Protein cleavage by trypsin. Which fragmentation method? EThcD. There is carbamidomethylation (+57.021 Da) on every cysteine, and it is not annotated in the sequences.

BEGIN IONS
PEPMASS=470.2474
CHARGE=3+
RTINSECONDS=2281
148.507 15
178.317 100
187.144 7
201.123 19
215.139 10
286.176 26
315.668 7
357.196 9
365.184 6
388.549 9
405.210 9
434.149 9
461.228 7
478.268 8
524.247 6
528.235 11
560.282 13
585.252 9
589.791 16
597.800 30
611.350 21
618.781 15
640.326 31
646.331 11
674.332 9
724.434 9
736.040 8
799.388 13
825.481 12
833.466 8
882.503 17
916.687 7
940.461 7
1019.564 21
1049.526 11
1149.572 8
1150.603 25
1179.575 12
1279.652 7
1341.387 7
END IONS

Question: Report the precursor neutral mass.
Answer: 1407.720 Da. Working: subtract the proton mass 1.00728 from the m/z, then multiply by 3.

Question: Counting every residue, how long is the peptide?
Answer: 12 residues long.

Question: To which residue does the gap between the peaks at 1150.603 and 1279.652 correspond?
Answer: A gap of 129.049 fits glutamate (E), residue mass 129.043.

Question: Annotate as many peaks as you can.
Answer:
- 640.33: c11^2+
- 597.80: y10^2+
- 1150.60: c10
- 1019.56: c9
- 611.35: c5
- 882.50: c8
- 589.79: z10^2+
- 799.39: z7
- 825.48: c7
- 1179.58: z10+1
- 646.33: z11^2+
- 528.24: z4
- 1049.53: z9
- 215.14: b2
- 724.43: c6
- 585.25: z5
- 1279.65: c11
- 187.14: a2

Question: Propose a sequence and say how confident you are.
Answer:
  TIELHLTGHMEK	95%

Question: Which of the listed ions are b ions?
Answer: b2.

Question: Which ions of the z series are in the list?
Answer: z4, z5, z7, z9, z10 and z11.

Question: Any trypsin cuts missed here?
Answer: None present.

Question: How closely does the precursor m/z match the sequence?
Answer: m/z calculated: 470.2466. Resulting error: +1.7 ppm.